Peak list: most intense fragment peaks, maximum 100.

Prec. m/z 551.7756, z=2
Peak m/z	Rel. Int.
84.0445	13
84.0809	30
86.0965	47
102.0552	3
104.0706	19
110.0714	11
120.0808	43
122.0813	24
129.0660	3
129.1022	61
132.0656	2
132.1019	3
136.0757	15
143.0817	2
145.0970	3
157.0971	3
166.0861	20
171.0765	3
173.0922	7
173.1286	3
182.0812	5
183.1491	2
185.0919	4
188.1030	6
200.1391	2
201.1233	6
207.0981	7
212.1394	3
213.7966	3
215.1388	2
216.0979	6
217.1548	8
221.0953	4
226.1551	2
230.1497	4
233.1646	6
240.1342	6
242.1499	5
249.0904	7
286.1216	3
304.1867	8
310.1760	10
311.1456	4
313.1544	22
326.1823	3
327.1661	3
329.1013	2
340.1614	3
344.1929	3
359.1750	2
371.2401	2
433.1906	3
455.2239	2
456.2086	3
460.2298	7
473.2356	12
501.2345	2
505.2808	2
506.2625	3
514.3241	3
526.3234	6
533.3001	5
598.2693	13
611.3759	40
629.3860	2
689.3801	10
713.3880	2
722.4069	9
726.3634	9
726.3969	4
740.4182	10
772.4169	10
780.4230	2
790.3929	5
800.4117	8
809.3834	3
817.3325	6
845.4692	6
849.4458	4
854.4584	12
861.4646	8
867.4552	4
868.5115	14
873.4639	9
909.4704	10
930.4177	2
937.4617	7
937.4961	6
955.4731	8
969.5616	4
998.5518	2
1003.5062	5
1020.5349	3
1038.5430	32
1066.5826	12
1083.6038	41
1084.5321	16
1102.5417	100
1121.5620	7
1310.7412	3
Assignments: [(166.0861, "y1 +F"), (313.1544, "y2 +F"), (598.2693, "y5 +PGM"), (726.3634, "y6 +K"), (854.4584, "y7 +K"), (249.0904, "b2 +M[Oxidation]T"), (505.2808, "b4 +KK"), (790.3929, "b7 +PGM"), (937.4617, "b8 +F"), (937.4961, "y8-H2O"), (185.0919, "b2-CH4SO"), (359.1750, "b3-H2O"), (726.3969, "b7-CH4SO"), (873.4639, "b8-CH4SO"), (460.2298, "b8-H2O++"), (221.0953, "a2"), (909.4704, "a8"), (1102.5417, "precursor"), (84.0809, "immonium K-NH3"), (120.0808, "immonium F")]
Top hit: M[Oxidation]TKKPGMFF
Match confidence: near certain
Molecular formula: C51H79N11O12S2 | Theoretical neutral mass: 1101.5351 Da | Precursor error: +1.4 ppm | Matched intensity: 33% | Backbone bonds with an ion: 5 of 8 | Taxon: Homo sapiens | Stretches of unproven order: M1-T2, P5-M7

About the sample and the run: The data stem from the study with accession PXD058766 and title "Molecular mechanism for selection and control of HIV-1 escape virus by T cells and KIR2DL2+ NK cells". Species in the dataset: Homo sapiens and Human immunodeficiency virus 1. Sample conditions: strain: CD4.221-C*12:02; material: B lymphoblastoid cells; treatment: HIV-1 NL4-3 PolV472A infection; genotype: virus Pol V472A mutant; time: 3 days post infection; extract: HLA class I peptides (W6/32 immunoprecipitation); fraction: odd fraction pool. Protease digestion: not performed. Instrument used: Q Exactive HF.